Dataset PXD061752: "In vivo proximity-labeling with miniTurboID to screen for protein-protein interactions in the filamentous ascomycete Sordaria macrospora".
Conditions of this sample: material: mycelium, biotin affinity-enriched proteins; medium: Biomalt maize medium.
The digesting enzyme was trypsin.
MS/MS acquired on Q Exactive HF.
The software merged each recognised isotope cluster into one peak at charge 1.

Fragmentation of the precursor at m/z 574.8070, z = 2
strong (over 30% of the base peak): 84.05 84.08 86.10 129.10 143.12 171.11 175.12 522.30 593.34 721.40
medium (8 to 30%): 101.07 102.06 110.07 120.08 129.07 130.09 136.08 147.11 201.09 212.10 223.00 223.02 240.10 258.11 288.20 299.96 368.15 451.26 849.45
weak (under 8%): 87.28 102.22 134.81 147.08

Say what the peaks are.
a2 at 143.12, b2 at 171.11, imm(L/I) at 86.10, y1 at 175.12, y5 at 593.34, y4 at 522.30, y6 at 721.40, imm(E-H2O) at 84.05, y7 at 849.45, y3 at 451.26, internal-EQ-H2O at 240.10, imm(Y) at 136.08, imm(E) at 102.06, internal-AE at 201.09, imm(Q) at 101.07, y2 at 288.20, internal-EQ at 258.11

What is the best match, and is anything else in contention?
{"VAEQQAAYLR": "confident"}